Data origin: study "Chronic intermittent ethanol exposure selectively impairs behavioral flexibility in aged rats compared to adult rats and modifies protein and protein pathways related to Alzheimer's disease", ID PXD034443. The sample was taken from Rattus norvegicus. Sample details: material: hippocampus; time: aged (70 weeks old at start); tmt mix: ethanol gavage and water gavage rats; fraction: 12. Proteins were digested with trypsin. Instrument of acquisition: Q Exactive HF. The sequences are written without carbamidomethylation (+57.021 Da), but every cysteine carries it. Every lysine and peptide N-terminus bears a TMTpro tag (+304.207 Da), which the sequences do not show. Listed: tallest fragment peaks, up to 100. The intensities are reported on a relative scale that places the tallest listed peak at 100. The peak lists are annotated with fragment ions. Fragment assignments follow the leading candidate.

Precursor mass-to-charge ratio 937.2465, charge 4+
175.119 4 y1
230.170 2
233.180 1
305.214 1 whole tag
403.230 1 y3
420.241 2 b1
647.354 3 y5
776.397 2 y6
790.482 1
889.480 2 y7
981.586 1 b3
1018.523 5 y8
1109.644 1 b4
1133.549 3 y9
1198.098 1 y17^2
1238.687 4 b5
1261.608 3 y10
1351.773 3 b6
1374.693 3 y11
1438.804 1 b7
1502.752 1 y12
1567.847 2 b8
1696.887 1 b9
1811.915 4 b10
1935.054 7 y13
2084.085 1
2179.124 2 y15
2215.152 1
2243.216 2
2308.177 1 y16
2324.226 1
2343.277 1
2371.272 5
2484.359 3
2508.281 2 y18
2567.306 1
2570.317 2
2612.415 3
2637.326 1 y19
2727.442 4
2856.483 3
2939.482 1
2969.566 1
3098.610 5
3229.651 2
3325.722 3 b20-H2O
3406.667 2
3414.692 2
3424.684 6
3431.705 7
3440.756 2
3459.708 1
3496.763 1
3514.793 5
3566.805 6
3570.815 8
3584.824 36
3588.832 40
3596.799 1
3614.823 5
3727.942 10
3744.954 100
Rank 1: DKEQELSEEDKQLQDELEMLVER 99%
PTMs: only the fixed ones
Chemical formula: C141[13C]21H268N34[15N]6O57S
Calculated monoisotopic mass: 3744.9549 Da
Share of listed intensity explained: 19%
Organism: Rattus norvegicus
Precursor neutral mass: 3744.957 Da